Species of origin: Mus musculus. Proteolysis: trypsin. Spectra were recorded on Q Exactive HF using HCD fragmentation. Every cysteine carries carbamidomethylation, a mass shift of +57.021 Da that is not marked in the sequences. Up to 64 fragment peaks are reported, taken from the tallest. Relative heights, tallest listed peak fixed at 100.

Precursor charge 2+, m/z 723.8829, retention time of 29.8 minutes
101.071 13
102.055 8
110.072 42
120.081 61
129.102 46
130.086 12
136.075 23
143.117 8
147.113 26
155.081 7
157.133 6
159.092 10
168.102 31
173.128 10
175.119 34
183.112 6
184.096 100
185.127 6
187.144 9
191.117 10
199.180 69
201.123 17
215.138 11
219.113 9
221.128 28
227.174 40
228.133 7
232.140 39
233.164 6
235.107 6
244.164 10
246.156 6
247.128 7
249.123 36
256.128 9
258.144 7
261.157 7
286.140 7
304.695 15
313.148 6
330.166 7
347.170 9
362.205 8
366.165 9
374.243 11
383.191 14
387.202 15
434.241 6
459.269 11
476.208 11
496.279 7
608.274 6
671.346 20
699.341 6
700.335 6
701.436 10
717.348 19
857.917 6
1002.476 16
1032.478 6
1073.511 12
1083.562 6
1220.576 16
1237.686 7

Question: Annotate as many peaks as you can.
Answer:
175.119  y1
232.140  y2
347.170  y3
476.208  y4
717.348  y6
1002.476  y8
1073.511  y9
1220.576  y10
227.174  b2
374.243  b3
699.341  y6-H2O
700.335  y6-NH3
1083.562  b9-NH3
199.180  a2
101.071  Q immonium
102.055  E immonium
120.081  F immonium

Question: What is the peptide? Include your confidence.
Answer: LIFAGK[Succinyl]QLEDGR (99%)

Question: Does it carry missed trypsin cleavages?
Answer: None were missed.